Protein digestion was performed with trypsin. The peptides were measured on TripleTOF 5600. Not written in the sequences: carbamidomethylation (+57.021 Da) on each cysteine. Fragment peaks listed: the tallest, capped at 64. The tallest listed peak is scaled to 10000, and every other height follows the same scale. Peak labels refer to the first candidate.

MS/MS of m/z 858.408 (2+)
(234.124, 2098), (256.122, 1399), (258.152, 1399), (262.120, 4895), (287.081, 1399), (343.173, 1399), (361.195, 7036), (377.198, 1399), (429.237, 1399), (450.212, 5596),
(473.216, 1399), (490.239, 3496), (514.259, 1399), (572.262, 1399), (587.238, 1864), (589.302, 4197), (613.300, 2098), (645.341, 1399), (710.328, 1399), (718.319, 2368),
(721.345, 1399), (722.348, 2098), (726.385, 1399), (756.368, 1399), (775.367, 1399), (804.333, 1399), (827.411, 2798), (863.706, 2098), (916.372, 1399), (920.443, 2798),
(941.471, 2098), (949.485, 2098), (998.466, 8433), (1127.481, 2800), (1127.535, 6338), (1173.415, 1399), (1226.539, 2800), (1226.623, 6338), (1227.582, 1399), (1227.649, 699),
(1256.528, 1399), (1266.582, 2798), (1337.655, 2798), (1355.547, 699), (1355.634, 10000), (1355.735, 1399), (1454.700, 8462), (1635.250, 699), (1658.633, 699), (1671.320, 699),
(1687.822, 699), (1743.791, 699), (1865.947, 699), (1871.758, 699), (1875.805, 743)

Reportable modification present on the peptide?
No.

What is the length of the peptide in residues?
Number of residues: 15.

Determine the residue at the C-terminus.
Residue: lysine (K).

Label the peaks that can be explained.
234.124 is a2, 262.120 is b2, 343.173 is b3-18, 450.212 is y4, 490.239 is b4, 572.262 is b5-17, 589.302 is b5, 775.367 is b7, 827.411 is y7, 941.471 is y8, 998.466 is y9, 1127.535 is y10, 1266.582 is b11, 1355.634 is y12, 1454.700 is y13

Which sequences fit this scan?
NFVEVEGNTIYSSEK
Reliability: 0.99